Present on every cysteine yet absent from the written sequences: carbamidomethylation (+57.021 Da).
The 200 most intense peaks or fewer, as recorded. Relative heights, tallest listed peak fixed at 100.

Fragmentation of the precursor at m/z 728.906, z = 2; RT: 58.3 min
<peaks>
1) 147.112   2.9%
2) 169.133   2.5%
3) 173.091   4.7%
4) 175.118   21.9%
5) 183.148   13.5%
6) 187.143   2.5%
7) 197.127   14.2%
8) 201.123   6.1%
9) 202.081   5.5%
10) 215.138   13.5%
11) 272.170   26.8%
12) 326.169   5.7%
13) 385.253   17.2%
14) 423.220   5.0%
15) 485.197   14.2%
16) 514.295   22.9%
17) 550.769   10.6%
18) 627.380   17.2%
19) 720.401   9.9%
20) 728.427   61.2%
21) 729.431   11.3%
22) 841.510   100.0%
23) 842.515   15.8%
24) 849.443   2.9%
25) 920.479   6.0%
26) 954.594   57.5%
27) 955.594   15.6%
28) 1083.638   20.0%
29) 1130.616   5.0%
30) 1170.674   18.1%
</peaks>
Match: ATNSEILTIELPR
Reliability: 99%
Alternatives: none found
Modified residues: none
Formula: C63H109N17O22
Explained intensity: 73%
Cleavages seen: 10 of 12
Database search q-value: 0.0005
Measured neutral mass: 1455.797 Da
Order not shown by the fragments: A1-T2, L7-T8
Annotation: 175.118 = y_1; 272.170 = y_2; 385.253 = y_3; 514.295 = y_4; 627.380 = y_5; 841.510 = y_7; 954.594 = y_8; 1083.638 = y_9; 1170.674 = y_10; 173.091 = b_2; 485.197 = b_5-18; 187.143 = LT-28 internal; 197.127 = LT-18 internal; 202.081 = NS internal; 215.138 = LT internal; 842.515 = y_7 iso1; 955.594 = y_8 iso1

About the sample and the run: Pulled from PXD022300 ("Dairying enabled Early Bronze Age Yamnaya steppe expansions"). The sample: organism: Homo sapiens; material: dental calculus (ancient). Proteins were subjected to digestion with trypsin. The instrument in this experiment was Q Exactive HF.